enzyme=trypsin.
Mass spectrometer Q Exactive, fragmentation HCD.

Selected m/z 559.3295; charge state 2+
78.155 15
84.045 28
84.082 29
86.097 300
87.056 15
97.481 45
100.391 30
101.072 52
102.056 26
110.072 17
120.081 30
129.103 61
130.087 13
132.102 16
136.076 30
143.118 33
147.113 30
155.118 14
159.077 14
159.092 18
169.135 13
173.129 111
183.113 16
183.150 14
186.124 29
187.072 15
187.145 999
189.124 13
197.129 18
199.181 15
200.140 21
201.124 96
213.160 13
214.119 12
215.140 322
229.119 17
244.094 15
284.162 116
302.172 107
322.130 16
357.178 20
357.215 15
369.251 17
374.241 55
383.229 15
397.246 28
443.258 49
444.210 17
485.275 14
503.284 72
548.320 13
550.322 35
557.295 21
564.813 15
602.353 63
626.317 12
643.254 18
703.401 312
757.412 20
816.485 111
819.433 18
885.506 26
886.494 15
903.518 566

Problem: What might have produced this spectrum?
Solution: TLSITVENIK
ID confidence: very high, 99%

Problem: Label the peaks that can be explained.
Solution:
imm. E-H2O 84.05
imm. K-NH3 84.08
imm. L/I 86.10
imm. N 87.06
imm. E 102.06
y1-H2O 129.10
y1-NH3 130.09
y1 147.11
LS-CO internal 173.13
LS-H2O internal 183.11
a2 187.15
b2-H2O 197.13
LS internal 201.12
b2 215.14
VE internal 229.12
EN internal 244.09
b3-H2O 284.16
b3 302.17
ENI internal 357.18
y3-NH3 357.22
y3 374.24
b4-H2O 397.25
y8-H2O++ 443.26
TVEN internal 444.21
y4-H2O 485.28
y4 503.28
prec-H2O++ 550.32
y5 602.35
y6 703.40
y7 816.49
y8-H2O 885.51
y8-NH3 886.49
y8 903.52